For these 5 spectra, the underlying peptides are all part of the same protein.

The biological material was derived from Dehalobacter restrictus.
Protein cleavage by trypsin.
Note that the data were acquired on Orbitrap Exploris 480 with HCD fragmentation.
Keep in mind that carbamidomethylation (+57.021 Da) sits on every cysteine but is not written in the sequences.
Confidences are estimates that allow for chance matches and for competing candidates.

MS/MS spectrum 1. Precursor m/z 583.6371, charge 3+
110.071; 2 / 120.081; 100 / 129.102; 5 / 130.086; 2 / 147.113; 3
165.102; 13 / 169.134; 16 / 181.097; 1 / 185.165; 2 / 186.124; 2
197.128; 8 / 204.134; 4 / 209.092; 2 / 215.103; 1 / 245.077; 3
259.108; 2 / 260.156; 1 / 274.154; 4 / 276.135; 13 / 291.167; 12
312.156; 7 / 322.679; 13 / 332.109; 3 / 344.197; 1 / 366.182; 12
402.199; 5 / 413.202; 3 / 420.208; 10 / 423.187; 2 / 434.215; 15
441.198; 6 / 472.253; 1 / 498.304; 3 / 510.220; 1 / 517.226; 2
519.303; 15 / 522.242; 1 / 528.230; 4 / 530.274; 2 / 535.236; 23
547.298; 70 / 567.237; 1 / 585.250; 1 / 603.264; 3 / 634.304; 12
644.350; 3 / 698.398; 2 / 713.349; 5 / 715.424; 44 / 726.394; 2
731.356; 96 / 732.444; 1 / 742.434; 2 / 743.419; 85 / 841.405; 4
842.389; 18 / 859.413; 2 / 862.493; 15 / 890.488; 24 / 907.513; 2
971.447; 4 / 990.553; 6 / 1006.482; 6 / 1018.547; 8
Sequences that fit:
* RYNLPVFQPVDESGK [99%]
Fragment ions:
120.081,immonium F
129.102,y1-H2O
130.086,y1-NH3
147.113,y1
169.134,PV-CO internal
186.124,y2-H2O
197.128,PV internal
204.134,y2
215.103,VD internal
245.077,DE internal
274.154,b4^2
276.135,FQ internal
291.167,y3
312.156,PVD internal
322.679,b5^2
332.109,DES internal
344.197,PVF internal
366.182,y7^2
402.199,y4-H2O
420.208,y4
434.215,b3
441.198,PVDE internal
472.253,PVFQ internal
517.226,y5-H2O
519.303,a4
528.230,PVDES internal
530.274,b4-NH3
535.236,y5
547.298,b4
585.250,PVDESG internal
634.304,y6
644.350,b5
713.349,y7-H2O
715.424,a6
726.394,b6-NH3
731.356,y7
743.419,b6
841.405,y8-H2O
842.389,y8-NH3
859.413,y8
862.493,a7
890.488,b7
990.553,a8
1006.482,y9
1018.547,b8

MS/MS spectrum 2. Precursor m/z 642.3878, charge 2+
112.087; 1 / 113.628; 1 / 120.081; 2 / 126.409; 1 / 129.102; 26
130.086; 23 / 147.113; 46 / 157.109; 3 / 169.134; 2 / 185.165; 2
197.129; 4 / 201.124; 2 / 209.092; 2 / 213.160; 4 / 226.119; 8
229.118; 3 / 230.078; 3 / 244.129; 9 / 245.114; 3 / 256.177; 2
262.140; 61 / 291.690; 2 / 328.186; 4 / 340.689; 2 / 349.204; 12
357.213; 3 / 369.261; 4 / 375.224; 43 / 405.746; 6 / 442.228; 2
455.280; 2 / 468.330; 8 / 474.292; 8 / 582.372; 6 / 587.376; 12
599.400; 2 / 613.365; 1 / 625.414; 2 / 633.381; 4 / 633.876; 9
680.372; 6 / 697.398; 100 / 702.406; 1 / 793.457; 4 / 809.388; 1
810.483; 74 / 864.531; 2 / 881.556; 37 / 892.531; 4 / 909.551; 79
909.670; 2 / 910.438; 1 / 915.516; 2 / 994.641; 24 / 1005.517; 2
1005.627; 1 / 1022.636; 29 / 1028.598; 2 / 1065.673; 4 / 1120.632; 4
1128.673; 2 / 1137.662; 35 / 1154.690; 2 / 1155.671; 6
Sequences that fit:
* RVLVNDLVLDK [99%]
Fragment ions:
112.087,immonium R-NH3
129.102,y1-H2O
130.086,y1-NH3
147.113,y1
185.165,VL-CO internal
201.124,DL-CO internal
213.160,VL internal
229.118,DL internal
230.078,ND internal
244.129,y2-H2O
245.114,y2-NH3
256.177,b2
262.140,y2
291.690,b5^2
328.186,DLV internal
340.689,b6-NH3^2
349.204,b6^2
357.213,y3-H2O
369.261,b3
375.224,y3
405.746,b7^2
442.228,LVND internal
455.280,b8^2
468.330,b4
474.292,y4
582.372,b5
587.376,y5
633.381,precursor-H2O^2
633.876,precursor-NH3^2
680.372,b6-NH3
697.398,b6
702.406,y6
793.457,b7-NH3
810.483,b7
881.556,a8
892.531,b8-NH3
909.551,b8
915.516,y8
994.641,a9
1022.636,b9
1028.598,y9
1120.632,b10-NH3
1137.662,b10

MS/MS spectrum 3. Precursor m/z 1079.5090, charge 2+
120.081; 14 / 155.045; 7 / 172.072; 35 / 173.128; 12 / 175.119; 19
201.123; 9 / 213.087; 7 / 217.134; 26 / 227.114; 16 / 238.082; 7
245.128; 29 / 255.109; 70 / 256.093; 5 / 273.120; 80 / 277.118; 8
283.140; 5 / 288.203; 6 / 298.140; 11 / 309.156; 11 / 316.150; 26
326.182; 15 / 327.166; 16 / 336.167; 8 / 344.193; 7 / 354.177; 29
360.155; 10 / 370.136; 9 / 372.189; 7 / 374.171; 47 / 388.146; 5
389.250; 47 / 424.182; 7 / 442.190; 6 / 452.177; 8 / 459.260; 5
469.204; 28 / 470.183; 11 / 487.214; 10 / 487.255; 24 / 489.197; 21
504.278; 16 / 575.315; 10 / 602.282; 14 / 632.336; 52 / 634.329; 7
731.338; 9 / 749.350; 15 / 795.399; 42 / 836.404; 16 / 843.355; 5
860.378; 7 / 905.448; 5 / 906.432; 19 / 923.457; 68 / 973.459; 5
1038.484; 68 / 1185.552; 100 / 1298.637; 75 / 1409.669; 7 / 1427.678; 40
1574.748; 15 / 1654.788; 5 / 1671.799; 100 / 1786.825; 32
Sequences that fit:
* GNTVDPFELFDQYGADTLR [99%]
Fragment ions:
120.081,immonium F
155.045,b2-NH3
172.072,b2
173.128,TV-CO internal
175.119,y1
201.123,TV internal
213.087,DP internal
217.134,PF-CO internal
245.128,PF internal
255.109,b3-H2O
256.093,b3-NH3
273.120,b3
277.118,FE internal
288.203,y2
298.140,TVD-H2O internal
316.150,TVD internal
344.193,a4
354.177,b4-H2O
360.155,DPF internal
372.189,b4
374.171,PFE internal
389.250,y3
469.204,b5-H2O
470.183,b5-NH3
487.214,b5
487.255,y4-NH3
489.197,DPFE internal
504.278,y4
575.315,y5
632.336,y6
731.338,b7
749.350,PFELFD internal
795.399,y7
836.404,y14^2
843.355,b8-NH3
860.378,b8
905.448,y8-H2O
906.432,y8-NH3
923.457,y8
973.459,b9
1038.484,y9
1185.552,y10
1298.637,y11
1409.669,y12-H2O
1427.678,y12
1574.748,y13
1654.788,y14-NH3
1671.799,y14
1786.825,y15

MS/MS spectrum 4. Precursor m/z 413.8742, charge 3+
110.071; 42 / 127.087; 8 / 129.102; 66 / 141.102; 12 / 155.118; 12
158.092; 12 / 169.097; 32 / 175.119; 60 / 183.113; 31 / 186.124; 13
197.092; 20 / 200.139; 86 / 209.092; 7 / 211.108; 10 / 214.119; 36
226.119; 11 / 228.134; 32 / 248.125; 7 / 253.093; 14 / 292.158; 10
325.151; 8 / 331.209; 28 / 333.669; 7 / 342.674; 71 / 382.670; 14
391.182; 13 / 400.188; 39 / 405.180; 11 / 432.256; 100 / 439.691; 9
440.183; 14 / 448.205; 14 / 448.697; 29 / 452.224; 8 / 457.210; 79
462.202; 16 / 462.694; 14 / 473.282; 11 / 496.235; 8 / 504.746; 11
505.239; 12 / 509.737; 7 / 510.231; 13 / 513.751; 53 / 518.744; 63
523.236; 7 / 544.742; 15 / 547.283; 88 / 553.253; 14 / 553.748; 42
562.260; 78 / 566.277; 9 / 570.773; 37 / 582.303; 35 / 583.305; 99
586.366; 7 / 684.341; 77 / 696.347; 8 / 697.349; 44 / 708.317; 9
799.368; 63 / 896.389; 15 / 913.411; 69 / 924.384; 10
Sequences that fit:
* VNLNDHDTGVR [99%]
Fragment ions:
110.071,immonium H
158.092,y1-NH3
175.119,y1
186.124,a2
197.092,b2-NH3
200.139,NL-CO internal
214.119,b2
228.134,NL internal
253.093,DH internal
331.209,y3
333.669,y6-H2O^2
342.674,y6^2
391.182,y7-H2O^2
400.188,y7^2
432.256,y4
448.205,y8-H2O^2
448.697,y8-NH3^2
457.210,y8^2
504.746,y9-H2O^2
505.239,y9-NH3^2
513.751,y9^2
547.283,y5
562.260,y10-NH3^2
570.773,y10^2
684.341,y6
799.368,y7
896.389,y8-NH3
913.411,y8

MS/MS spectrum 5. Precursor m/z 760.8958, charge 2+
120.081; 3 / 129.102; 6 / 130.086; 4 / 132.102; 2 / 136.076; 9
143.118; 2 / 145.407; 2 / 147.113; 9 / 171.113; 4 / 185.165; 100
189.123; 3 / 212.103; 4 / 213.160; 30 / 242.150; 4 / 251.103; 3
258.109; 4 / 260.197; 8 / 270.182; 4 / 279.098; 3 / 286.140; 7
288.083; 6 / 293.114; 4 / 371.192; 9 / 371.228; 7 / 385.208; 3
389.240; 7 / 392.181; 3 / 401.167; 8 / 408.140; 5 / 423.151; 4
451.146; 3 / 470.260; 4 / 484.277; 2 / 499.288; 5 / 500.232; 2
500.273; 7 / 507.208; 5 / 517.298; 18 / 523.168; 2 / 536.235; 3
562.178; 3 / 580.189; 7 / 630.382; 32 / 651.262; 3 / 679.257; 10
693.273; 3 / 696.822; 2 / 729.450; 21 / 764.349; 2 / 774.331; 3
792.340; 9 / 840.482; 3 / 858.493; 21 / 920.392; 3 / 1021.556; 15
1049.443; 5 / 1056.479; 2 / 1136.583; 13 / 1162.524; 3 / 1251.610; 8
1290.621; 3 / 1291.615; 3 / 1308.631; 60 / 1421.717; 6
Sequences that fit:
* VLGDDYEVLQELK [99%]
Fragment ions:
129.102,y1-H2O
130.086,y1-NH3
136.076,immonium Y
143.118,LG-CO internal
147.113,y1
171.113,LG internal
185.165,a2
213.160,b2
242.150,LQ internal
251.103,DY-CO internal
258.109,QE internal
260.197,y2
270.182,b3
279.098,DY internal
286.140,LGD internal
288.083,GDD internal
293.114,YE internal
371.192,LQE internal
371.228,y3-H2O
385.208,b4
389.240,y3
392.181,YEV internal
401.167,LGDD internal
408.140,DYE internal
451.146,GDDY internal
470.260,EVLQ internal
484.277,LQEL internal
499.288,y4-H2O
500.232,b5
500.273,y4-NH3
507.208,DYEV internal
517.298,y4
523.168,DDYE internal
630.382,y5
729.450,y6
764.349,a7
774.331,b7-H2O
792.340,b7
840.482,y7-H2O
858.493,y7
1021.556,y8
1136.583,y9
1251.610,y10
1290.621,y11-H2O
1291.615,y11-NH3
1308.631,y11
1421.717,y12

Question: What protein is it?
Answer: Isoleucine--tRNA ligase (ileS, A0A857DG91).

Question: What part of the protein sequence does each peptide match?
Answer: VLGDDYEVLQELK (264-276), RYNLPVFQPVDESGK (332-346), RVLVNDLVLDK (575-585), GNTVDPFELFDQYGADTLR (595-613), VNLNDHDTGVR (1019-1029).

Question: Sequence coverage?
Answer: Sequence coverage: 69/1033 residues, 7%.